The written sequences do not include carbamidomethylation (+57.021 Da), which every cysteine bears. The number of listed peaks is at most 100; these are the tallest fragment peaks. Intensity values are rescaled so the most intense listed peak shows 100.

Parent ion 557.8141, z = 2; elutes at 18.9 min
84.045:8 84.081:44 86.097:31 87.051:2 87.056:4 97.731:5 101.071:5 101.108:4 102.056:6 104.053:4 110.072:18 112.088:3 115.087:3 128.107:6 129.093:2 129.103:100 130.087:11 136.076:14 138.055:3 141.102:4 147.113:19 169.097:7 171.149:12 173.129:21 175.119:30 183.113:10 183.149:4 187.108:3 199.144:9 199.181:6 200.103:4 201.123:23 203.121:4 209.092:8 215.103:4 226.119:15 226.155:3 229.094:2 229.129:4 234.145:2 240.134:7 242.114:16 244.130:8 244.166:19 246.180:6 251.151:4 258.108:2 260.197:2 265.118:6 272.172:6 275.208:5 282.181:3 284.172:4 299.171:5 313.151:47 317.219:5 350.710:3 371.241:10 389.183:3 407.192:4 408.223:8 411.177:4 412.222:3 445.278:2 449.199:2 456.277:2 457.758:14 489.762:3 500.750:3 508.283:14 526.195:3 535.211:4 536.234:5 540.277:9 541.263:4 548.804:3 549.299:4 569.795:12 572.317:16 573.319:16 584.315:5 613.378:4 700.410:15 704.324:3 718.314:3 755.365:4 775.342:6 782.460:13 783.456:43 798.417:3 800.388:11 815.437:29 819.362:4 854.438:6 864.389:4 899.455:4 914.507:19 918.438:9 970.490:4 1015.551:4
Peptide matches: {"VTVDSNKPVR": 0.99}
Modified residues: none
Chemical formula: C47H83N15O16
Calculated monoisotopic mass: 1113.6142 Da
Matched intensity: 29%
Bond coverage: 7 of 9
From protein: STE20-like serine/threonine-protein kinase (Slk, O54988)
Protein positions: 292-301
Specificity: one end was not made by the enzyme
Marked peaks: 84.081 -> K-NH3 immonium | 87.056 -> N immonium | 101.108 -> K immonium | 112.088 -> R-NH3 immonium | 173.129 -> a2 | 175.119 -> y1 | 183.113 -> b2-H2O | 201.123 -> b2 | 282.181 -> b3-H2O | 350.710 -> y6^2+ | 371.241 -> y3 | 408.223 -> y7^2+ | 412.222 -> b8-H2O^2+ | 457.758 -> y8^2+ | 508.283 -> y9^2+ | 548.804 -> parent-H2O^2+ | 549.299 -> parent-NH3^2+ | 613.378 -> y5 | 700.410 -> y6 | 798.417 -> y7-NH3 | 815.437 -> y7 | 914.507 -> y8 | 1015.551 -> y9

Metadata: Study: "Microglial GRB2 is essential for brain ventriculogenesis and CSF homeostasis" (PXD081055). Origin (species): Mus musculus. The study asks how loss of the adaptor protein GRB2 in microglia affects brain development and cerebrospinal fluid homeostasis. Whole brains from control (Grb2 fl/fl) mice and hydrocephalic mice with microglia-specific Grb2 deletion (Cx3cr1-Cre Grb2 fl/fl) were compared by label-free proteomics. The sample: material: whole brain; genotype: wild type (Grb2 fl/fl control). The digesting enzyme was trypsin. The instrument in this experiment was Q Exactive Plus; ions were fragmented by HCD.